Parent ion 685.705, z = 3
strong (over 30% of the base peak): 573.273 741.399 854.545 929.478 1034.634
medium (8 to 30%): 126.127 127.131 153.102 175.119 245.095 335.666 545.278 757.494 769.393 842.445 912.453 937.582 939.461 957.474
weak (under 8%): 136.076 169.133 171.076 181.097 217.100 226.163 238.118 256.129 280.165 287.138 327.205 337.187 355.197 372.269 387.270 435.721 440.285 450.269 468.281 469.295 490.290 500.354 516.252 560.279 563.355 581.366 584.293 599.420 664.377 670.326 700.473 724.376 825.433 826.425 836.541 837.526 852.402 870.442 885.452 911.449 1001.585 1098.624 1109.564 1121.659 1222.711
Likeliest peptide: RGASSGGPVTSPM(ox)PGTVLLVR
How sure: confident
Other contenders: none found
Backbone bonds with an ion: 14 of 20
Source protein: Biotin-dependent 3-methylcrotonyl-coenzyme A carboxylase alpha1 subunit (KCV87_24745, A0AA45L3R0)
Organism: Actinosynnema pretiosum
Observed mass: 2054.093 Da
Assignments:
mz,ion
175.119,y1
217.100,internal PM(ox)-CO
238.118,internal PGT-H2O
245.095,internal PM(ox)
256.129,internal PGT
287.138,b7^2
335.666,b8^2
355.197,internal GPVT
387.270,y3
435.721,b10^2
468.281,internal PGTVL
500.354,y4
516.252,b6
545.278,a7
573.273,b7
581.366,internal PGTVLL
599.420,y5
670.326,b8
700.473,y6
741.399,a9
757.494,y7
769.393,b9
836.541,y8-H2O
837.526,y8-NH3
842.445,a10
854.545,y8
870.442,b10
929.478,a11
937.582,y9-CH4SO
939.461,b11-H2O
957.474,b11
1001.585,y9
1034.634,y10-CH4SO
1098.624,y10
1121.659,y11-CH4SO
1222.711,y12-CH4SO

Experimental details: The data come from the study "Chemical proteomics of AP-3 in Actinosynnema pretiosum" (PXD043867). Organism: Actinosynnema pretiosum. Experimental condition: strain: ATCC 31280; material: mycelium cell lysate; genotype: wild type; extract: photoaffinity probe pull-down, streptavidin enrichment; tmt mix: dead-YNE control probe (126) and QG-YNE AP-3 probe (127). Proteins were proteolysed with trypsin. How were the spectra acquired? On Orbitrap Fusion Lumos, using HCD.